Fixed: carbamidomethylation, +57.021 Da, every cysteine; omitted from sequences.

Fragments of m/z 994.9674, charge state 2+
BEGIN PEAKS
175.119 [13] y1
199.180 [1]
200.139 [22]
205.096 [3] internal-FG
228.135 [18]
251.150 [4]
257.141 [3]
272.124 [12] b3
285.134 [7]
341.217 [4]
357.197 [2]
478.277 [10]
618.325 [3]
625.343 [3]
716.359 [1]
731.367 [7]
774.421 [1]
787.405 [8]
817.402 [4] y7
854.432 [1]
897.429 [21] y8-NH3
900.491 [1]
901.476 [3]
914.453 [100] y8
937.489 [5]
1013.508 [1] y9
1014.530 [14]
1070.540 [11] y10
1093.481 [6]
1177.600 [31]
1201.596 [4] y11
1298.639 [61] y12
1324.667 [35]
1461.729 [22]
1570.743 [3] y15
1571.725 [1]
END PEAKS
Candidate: DGVFGSQPMGVPPAQQMSR, probability 99%
Cleavages seen: 9 of 18; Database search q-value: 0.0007; Order taken from the database: D1-V3, G5-Q7, P13-S18

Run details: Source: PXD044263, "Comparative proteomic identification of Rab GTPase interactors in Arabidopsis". The sample was taken from Arabidopsis thaliana. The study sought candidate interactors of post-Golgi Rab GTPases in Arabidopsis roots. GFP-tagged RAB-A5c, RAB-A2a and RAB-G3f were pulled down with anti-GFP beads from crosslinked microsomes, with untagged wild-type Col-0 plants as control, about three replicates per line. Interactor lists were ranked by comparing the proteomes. Sample conditions: strain: Col-0; material: roots; treatment: naphthyl acetic acid; dose: 5 µM; time: 3 days after treatment (17 days growth); medium: 0.3x Murashige and Skoog, 1% sucrose, liquid; extract: anti-GFP co-immunoprecipitation of crosslinked microsomes. Protein cleavage by trypsin. The measurements were made on Q Exactive.